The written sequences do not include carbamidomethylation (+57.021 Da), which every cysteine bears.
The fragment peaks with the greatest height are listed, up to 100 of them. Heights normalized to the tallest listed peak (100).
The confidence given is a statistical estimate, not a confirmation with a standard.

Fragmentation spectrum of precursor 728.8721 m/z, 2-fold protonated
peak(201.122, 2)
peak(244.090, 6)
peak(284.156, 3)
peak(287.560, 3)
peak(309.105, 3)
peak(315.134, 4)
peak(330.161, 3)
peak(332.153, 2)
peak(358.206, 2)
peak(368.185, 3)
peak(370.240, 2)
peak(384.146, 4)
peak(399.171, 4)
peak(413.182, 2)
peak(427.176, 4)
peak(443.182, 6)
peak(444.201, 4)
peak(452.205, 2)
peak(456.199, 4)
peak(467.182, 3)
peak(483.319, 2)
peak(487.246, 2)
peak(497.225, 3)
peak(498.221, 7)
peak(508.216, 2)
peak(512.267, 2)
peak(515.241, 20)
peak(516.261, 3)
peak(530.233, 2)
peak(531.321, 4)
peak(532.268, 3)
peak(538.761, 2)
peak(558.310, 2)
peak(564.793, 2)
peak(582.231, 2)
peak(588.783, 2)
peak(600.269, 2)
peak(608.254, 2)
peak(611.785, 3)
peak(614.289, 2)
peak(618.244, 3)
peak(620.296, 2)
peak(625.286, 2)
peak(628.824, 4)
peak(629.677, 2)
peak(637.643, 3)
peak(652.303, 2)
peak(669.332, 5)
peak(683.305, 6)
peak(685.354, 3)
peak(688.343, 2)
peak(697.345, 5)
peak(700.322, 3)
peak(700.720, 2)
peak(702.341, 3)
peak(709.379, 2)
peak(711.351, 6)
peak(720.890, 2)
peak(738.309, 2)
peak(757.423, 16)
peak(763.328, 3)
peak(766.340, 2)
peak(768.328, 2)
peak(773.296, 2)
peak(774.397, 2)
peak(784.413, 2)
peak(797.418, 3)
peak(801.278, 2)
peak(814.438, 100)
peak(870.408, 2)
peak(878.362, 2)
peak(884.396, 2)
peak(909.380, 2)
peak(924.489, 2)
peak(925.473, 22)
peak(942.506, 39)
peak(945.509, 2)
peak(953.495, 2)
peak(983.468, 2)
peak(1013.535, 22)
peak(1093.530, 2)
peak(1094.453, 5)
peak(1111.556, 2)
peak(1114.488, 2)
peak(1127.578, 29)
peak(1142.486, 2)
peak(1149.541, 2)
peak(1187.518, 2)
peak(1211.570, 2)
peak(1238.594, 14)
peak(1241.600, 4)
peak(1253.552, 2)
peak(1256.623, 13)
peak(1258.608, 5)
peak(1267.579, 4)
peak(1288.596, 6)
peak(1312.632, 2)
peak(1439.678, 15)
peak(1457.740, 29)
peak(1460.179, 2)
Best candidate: SIENAQGPEWVVK
Confidence: almost certain, 99%
Not ruled out: -
Modified residues: none
Elemental formula: C65H101N17O21
Monoisotopic mass: 1455.7358 Da
Bond coverage: 9 of 12
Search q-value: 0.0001
From protein: AB hydrolase-1 domain-containing protein (PDIGIT_LOCUS2504, A0A9W4XQY7)
Taxon: Periconia digitata
Precursor neutral mass: 1455.730 Da
Cleavage: one end was not made by the enzyme
Peaks accounted for:
201.122	b2
244.090	internal-EN
330.161	b3
413.182	internal-PEW
427.176	b4-17
443.182	internal-ENAQ
444.201	b4
487.246	a5
497.225	b5-18
498.221	b5-17
515.241	b5
531.321	y4
620.296	y11-17^2+
625.286	b6-18
628.824	y11^2+
683.305	b7-17
685.354	y12^2+
700.322	b7
757.423	y6
797.418	y7-17
814.438	y7
909.380	b9-17
924.489	y8-18
925.473	y8-17
942.506	y8
1013.535	y9
1127.578	y10
1211.570	b11
1238.594	y11-18
1256.623	y11

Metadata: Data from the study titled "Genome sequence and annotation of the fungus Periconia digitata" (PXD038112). Sample: Periconia digitata. Sample conditions: strain: Y3 (CNCM I-4278); material: mycelium. Digest: trypsin. Source instrument: timsTOF Pro.